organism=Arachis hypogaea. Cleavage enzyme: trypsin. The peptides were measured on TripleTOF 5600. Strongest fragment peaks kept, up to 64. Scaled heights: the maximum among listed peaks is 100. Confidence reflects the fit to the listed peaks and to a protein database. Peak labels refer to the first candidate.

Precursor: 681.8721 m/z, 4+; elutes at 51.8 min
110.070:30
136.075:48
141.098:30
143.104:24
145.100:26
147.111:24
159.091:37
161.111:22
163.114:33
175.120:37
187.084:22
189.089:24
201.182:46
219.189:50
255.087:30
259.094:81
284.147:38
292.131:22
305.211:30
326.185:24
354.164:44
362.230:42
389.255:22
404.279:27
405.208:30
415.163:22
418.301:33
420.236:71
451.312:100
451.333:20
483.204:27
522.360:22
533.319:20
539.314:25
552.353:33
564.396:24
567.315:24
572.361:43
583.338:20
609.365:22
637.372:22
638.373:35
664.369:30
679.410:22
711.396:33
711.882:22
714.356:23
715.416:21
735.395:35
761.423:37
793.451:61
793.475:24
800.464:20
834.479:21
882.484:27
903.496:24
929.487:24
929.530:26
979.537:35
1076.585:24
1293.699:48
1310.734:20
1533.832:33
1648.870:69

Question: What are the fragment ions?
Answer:
y1+ +R 175.120
y3+ +IT 389.255
y6+ +IYQ 793.451
y7+ +W 979.537
y8+ +P 1076.585
b1+ +[+304.2054]-G 362.230
b3+ +PL 572.361
b6+ +LDE 929.530
b8++ +VH 583.338
b9+ +Q 1293.699
b10++ +Q 711.396
b12+ +IN 1648.870
immonium H 110.070
immonium Y 136.075
immonium W 159.091
intact tag 305.211

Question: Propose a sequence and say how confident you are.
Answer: [+304.2054]-GPLLDEVHQQINPWIYQITR [confident, 99%]

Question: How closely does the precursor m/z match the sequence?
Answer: Since the calculated m/z is 681.8748, the error works out to -4.0 ppm.

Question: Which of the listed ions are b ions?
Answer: b1, b3, b6, b8, b9, b10 and b12.

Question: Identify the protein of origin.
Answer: Alpha-mannosidase (Ahy_A06g029474, A0A445CTA4), residues 675 to 694 (shared; other genes: 1).

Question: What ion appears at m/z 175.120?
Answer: The peak at m/z 175.120 is the ion y1+, which here means the last residue (R), charge 1+.